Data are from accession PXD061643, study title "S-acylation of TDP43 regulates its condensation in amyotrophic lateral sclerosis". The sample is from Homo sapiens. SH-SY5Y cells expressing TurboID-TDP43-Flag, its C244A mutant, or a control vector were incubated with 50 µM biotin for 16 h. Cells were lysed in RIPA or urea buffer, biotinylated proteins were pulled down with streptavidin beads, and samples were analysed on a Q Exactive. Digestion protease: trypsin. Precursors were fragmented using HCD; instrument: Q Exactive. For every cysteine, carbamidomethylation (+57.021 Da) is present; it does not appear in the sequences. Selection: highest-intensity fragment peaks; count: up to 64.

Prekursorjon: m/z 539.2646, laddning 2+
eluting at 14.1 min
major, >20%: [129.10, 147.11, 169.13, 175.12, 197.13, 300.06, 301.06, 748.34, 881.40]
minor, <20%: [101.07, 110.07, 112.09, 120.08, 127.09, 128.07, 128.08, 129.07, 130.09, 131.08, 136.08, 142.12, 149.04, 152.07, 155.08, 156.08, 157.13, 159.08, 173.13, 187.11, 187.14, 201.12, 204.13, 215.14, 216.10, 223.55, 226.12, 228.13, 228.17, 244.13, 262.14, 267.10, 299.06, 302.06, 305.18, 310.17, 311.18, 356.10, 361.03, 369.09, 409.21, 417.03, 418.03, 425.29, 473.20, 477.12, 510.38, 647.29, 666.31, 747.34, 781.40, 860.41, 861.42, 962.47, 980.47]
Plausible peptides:
1. PVSQQEFDK | 0.99
Elemental formula: C47H72N12O17
Monoisotopic mass: 1076.5138 Da
Intensity explained: 42%
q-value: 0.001
From protein: G-patch domain and KOW motifs-containing protein (GPKOW, Q92917)
Species: Homo sapiens
Labelled peaks:
| m/z | ion |
|---|---|
| 101.07 | Q immonium |
| 120.08 | F immonium |
| 129.10 | y1-H2O |
| 130.09 | y1-NH3 |
| 147.11 | y1 |
| 169.13 | a2 |
| 197.13 | b2 |
| 244.13 | y2-H2O |
| 262.14 | y2 |
| 409.21 | y3 |
| 473.20 | int(SQQE) |
| 666.31 | y5 |
| 881.40 | y7 |
| 980.47 | y8 |